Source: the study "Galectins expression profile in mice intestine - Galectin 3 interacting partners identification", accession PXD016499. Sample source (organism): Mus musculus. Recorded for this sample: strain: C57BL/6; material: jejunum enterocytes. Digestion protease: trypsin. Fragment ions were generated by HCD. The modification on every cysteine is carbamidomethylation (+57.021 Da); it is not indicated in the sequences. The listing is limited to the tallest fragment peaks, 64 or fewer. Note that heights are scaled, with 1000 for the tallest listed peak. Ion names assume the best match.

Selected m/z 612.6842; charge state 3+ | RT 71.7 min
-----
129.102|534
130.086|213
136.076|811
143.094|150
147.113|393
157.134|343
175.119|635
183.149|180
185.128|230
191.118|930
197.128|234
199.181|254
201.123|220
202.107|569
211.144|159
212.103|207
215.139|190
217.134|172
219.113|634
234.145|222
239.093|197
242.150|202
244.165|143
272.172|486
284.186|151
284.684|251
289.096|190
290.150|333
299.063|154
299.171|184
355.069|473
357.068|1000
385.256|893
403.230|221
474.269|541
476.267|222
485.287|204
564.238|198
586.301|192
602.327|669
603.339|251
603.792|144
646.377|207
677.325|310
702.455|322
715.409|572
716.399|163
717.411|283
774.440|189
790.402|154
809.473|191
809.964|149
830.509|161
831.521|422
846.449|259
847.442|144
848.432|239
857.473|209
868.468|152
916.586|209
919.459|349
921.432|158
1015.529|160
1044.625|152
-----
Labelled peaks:
y1	147.113
y2	234.145
y7	702.455
y9	916.586
y10	1044.625
y13(2+)	717.411
y15(2+)	809.473
b2	219.113
b3	290.150
b4	403.230
y1-H2O	129.102
y1-NH3	130.086
y4-NH3(2+)	215.139
a2	191.118
int(IAG)	242.150
int(ALN)	299.171
Suggested sequence: AFALNFQQTIAGKIVSK
Confidence: almost certain, 99%
Modified residues: none
Molecular formula: C85H138N22O23
Theoretical neutral mass: 1835.0305 Da
Neutral mass: 1835.031 Da
Residues the ladder does not order: A1-F2, N5-Q7, T9-I10, A11-V15